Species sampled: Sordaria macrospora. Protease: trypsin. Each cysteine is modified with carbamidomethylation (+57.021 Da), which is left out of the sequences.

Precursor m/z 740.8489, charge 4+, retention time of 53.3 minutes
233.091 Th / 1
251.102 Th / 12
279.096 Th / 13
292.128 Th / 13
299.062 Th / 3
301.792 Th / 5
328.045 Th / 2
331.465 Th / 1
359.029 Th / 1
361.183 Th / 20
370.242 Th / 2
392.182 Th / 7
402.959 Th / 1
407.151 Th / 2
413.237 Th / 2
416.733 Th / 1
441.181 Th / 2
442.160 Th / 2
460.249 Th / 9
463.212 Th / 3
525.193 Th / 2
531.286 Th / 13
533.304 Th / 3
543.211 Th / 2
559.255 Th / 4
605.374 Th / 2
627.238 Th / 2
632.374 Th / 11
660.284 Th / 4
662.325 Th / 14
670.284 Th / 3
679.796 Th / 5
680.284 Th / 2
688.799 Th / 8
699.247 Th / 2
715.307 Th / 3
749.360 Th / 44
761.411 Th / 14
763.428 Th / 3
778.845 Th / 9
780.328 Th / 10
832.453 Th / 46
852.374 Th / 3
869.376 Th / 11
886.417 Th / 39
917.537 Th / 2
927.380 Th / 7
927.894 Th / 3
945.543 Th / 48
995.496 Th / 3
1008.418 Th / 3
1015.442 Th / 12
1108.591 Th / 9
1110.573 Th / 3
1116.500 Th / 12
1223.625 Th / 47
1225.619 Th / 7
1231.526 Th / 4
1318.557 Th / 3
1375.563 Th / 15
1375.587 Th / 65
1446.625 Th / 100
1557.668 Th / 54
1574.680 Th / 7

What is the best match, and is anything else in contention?
KLQYVEALYDYQAGSDTEHSMAVGER 99%

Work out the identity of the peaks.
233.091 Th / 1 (unassigned)
251.102 Th / 12 (internal YD-CO)
279.096 Th / 13 (internal YD)
292.128 Th / 13 (internal QY)
299.062 Th / 3 (unassigned)
301.792 Th / 5 (unassigned)
328.045 Th / 2 (unassigned)
331.465 Th / 1 (unassigned)
359.029 Th / 1 (unassigned)
361.183 Th / 20 (y3+)
370.242 Th / 2 (b3+)
392.182 Th / 7 (internal YVE)
402.959 Th / 1 (unassigned)
407.151 Th / 2 (internal DYQ)
413.237 Th / 2 (internal VEAL)
416.733 Th / 1 (b7++)
441.181 Th / 2 (unassigned)
442.160 Th / 2 (internal YDY)
460.249 Th / 9 (y4+)
463.212 Th / 3 (unassigned)
525.193 Th / 2 (unassigned)
531.286 Th / 13 (y5+)
533.304 Th / 3 (b4+)
543.211 Th / 2 (unassigned)
559.255 Th / 4 (unassigned)
605.374 Th / 2 (unassigned)
627.238 Th / 2 (unassigned)
632.374 Th / 11 (b5+)
660.284 Th / 4 (unassigned)
662.325 Th / 14 (y6+)
670.284 Th / 3 (unassigned)
679.796 Th / 5 (unassigned)
680.284 Th / 2 (unassigned)
688.799 Th / 8 (unassigned)
699.247 Th / 2 (unassigned)
715.307 Th / 3 (y14-NH3++)
749.360 Th / 44 (y7+)
761.411 Th / 14 (b6+)
763.428 Th / 3 (unassigned)
778.845 Th / 9 (y15-H2O++)
780.328 Th / 10 (unassigned)
832.453 Th / 46 (b7+)
852.374 Th / 3 (unassigned)
869.376 Th / 11 (y16++)
886.417 Th / 39 (y8+)
917.537 Th / 2 (a8+)
927.380 Th / 7 (unassigned)
927.894 Th / 3 (unassigned)
945.543 Th / 48 (b8+)
995.496 Th / 3 (unassigned)
1008.418 Th / 3 (y18++)
1015.442 Th / 12 (y9+)
1108.591 Th / 9 (b9+)
1110.573 Th / 3 (unassigned)
1116.500 Th / 12 (y10+)
1223.625 Th / 47 (b10+)
1225.619 Th / 7 (unassigned)
1231.526 Th / 4 (y11+)
1318.557 Th / 3 (y12+)
1375.563 Th / 15 (unassigned)
1375.587 Th / 65 (y13+)
1446.625 Th / 100 (y14+)
1557.668 Th / 54 (y15-NH3+)
1574.680 Th / 7 (y15+)

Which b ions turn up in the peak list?
b3, b4, b5, b6, b7, b8, b9 and b10.

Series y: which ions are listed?
y3, y4, y5, y6, y7, y8, y9, y10, y11, y12, y13, y14, y15, y16 and y18.

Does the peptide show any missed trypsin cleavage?
1 missed: after K1.